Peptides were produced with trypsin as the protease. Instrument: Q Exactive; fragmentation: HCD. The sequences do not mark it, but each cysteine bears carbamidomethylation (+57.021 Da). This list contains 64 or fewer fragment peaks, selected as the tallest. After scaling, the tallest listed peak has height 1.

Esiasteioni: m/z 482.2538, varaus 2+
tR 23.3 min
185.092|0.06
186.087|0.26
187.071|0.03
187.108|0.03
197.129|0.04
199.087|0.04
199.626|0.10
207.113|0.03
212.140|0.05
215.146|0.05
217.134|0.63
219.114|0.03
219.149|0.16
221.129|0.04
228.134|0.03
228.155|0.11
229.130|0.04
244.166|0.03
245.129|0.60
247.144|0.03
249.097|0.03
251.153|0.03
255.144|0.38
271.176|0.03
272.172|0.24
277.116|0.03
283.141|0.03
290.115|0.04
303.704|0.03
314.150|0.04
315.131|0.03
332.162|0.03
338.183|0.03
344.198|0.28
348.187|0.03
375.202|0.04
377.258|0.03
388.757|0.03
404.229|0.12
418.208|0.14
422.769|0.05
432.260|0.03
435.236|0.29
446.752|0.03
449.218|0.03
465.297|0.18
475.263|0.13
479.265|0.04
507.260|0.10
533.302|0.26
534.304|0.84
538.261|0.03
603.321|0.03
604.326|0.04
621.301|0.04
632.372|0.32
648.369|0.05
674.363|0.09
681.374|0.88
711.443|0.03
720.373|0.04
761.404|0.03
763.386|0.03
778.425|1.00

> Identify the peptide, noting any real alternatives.
GQPFVYPR (confidence 90%)

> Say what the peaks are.
b2+ 186.087
int PF-CO 217.134
int FV-CO 219.149
int PF 245.129
int FV 247.144
a3+ 255.144
y2+ 272.172
b3+ 283.141
int PFV 344.198
y3-NH3+ 418.208
y3+ 435.236
int PFVY 507.260
y4+ 534.304
y5+ 681.374
y6-NH3+ 761.404
y6+ 778.425